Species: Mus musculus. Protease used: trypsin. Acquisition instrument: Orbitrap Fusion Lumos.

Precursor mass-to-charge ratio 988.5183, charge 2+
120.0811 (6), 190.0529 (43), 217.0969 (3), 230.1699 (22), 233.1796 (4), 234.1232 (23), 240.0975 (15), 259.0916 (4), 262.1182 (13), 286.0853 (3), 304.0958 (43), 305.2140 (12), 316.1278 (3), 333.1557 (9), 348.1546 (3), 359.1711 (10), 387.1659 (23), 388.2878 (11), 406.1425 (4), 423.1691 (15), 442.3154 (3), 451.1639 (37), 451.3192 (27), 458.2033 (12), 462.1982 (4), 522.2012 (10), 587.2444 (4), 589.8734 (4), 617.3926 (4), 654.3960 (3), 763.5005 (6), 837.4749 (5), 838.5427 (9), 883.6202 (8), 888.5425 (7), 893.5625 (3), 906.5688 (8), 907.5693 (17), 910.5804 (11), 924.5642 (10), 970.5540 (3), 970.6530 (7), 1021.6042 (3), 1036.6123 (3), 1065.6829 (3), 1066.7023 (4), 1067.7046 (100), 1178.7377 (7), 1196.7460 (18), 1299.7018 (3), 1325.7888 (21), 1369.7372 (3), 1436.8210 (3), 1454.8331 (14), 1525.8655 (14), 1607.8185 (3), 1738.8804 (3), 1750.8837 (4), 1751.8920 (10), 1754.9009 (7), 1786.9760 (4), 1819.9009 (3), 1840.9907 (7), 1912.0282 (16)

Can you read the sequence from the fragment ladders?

For the precursor at m/z 988.5183 in charge state 2+, the neutral mass is 1975.022 Da.

y ladder, starting at 19.018 for water plus a proton, read from the C-terminus:
y1 451.3192: +432.3014 = K(+304.21)
y2 883.6202: +432.3010 = K(+304.21)
y3 970.6530: +87.0328 = S
y4 1067.7046: +97.0516 = P
y5 1196.7460: +129.0414 = E
y6 1325.7888: +129.0428 = E
y7 1454.8331: +129.0443 = E
y8 1525.8655: +71.0324 = A
y10 1786.9760: +261.1105 = perhaps F + N (order unknown)
Remaining mass between the last y ion and MH+: 189.05 = M(+15.99) with the terminal +42.01

b series, read from the N-terminus, beginning at a proton (1.007):
b1 190.0529: +189.0456 = M(+15.99) with the terminal +42.01
b2 304.0958: +114.0429 = N
b3 451.1639: +147.0681 = F
b4 522.2012: +71.0373 = A

The peptide matched here is [Acetyl]-M[Oxidation]NFAEEEPSK[TMTpro]K[TMTpro]; its mass is calculated as 1975.022 Da.

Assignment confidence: 99%
Annotation:
m/z 451.3192: y1
m/z 883.6202: y2
m/z 970.6530: y3
m/z 1067.7046: y4
m/z 1196.7460: y5
m/z 1325.7888: y6
m/z 1454.8331: y7
m/z 1525.8655: y8
m/z 1786.9760: y10
m/z 190.0529: b1
m/z 304.0958: b2
m/z 451.1639: b3
m/z 522.2012: b4
m/z 1178.7377: y5-18
m/z 589.8734: y5-18(2+)
m/z 654.3960: y6-18(2+)
m/z 1436.8210: y7-18
m/z 240.0975: b2-64
m/z 286.0853: b2-18
m/z 387.1659: b3-64
m/z 458.2033: b4-64
m/z 587.2444: b5-64
m/z 423.1691: a3
m/z 234.1232: NF-28 internal
m/z 259.0916: EE internal
m/z 262.1182: NF internal
m/z 333.1557: NFA internal
m/z 348.1546: FAE internal
m/z 462.1982: NFAE internal
m/z 617.3926: PSK[TMTpro] internal
m/z 120.0811: imm(F)
m/z 305.2140: cleaved tag